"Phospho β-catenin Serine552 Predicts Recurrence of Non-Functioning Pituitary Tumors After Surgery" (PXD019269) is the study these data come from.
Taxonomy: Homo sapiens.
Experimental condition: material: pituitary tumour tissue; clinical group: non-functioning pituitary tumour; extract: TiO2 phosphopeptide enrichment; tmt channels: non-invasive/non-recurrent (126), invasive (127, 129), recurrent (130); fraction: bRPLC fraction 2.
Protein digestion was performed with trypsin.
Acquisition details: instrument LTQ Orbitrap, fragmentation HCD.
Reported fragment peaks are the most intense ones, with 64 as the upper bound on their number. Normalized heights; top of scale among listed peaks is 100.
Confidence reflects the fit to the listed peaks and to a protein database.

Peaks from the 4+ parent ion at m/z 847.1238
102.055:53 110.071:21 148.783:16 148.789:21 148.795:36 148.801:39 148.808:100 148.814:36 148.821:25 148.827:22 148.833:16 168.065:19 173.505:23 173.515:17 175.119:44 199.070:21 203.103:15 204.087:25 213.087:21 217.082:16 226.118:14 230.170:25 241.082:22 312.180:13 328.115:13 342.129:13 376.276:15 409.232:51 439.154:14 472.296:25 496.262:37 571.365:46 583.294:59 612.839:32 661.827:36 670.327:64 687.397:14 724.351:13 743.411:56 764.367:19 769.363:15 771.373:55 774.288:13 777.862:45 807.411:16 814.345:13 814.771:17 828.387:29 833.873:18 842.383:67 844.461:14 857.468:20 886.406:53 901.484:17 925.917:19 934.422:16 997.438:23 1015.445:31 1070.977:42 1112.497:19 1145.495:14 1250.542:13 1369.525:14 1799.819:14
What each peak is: y1 175.119, y2 312.180, y3 409.232, y4 496.262, y5 583.294, y6 670.327, y7 771.373, y8 886.406, y9 1015.445, b2 472.296, b3 571.365, b5 743.411, b6 844.461, b7 901.484, b13++ 777.862, b14++ 842.383, b16++ 934.422, b19++ 1070.977, b22++ 1250.542, y9-H2O 997.438, b14-NH3++ 833.873, b16-NH3++ 925.917, b20-H2O++ 1112.497, internal DT-H2O 199.070, internal DT 217.082, internal EGDH 439.154, E immonium 102.055, H immonium 110.071, cleaved tag 230.170
Peptide call: (tmt)-ELVGDTGSQEGDHEPSGSETEEDTSSSPHR (prob. 0.99)
Molecular formula: C132[13C]4H210N39[15N]O61
Explained intensity: 55%
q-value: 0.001
Order not shown by the fragments: E1-L2, G4-D5, S8-H13, P15-S16, G17-E19, T20-E21